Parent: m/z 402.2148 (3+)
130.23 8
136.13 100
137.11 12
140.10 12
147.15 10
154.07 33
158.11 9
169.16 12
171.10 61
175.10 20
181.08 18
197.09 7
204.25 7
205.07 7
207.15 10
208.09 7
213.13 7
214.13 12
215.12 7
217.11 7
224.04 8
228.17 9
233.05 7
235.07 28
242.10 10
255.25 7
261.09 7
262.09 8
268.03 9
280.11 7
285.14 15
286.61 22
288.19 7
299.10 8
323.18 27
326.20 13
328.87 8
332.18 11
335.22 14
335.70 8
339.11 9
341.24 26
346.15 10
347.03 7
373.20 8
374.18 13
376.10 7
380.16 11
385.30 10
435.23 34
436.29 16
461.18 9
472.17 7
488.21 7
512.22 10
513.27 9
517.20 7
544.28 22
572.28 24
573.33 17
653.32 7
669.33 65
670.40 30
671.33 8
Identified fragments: y1 +R at 175.10, y2 +L at 288.19, y3 +F at 435.23, y4 +H at 572.28, y4^2 at 286.61, y5 +P at 669.33, y5^2 at 335.22, imm. Y at 136.13, y5 iso1 at 670.40
Candidates:
1) YQLMPHFLR [almost certain]
Mods: none; Mass error: +0.2 ppm; Backbone bonds with an ion: 5 of 8; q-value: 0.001; Protein: peptidylprolyl isomerase (Tery_1353, Q116A8); Measured neutral mass: 1203.623 Da; Order not shown by the fragments: Y1-M4

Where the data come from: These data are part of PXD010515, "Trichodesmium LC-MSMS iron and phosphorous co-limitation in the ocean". The sample originates from Trichodesmium erythraeum IMS101. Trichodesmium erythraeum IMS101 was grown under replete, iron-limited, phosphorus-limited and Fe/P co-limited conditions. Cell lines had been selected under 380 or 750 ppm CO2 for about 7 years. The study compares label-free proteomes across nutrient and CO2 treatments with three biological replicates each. Sample conditions: strain: IMS101. Enzyme: trypsin. Spectra from Orbitrap Fusion. Fragments were measured at unit resolution, so match them within 0.5 m/z.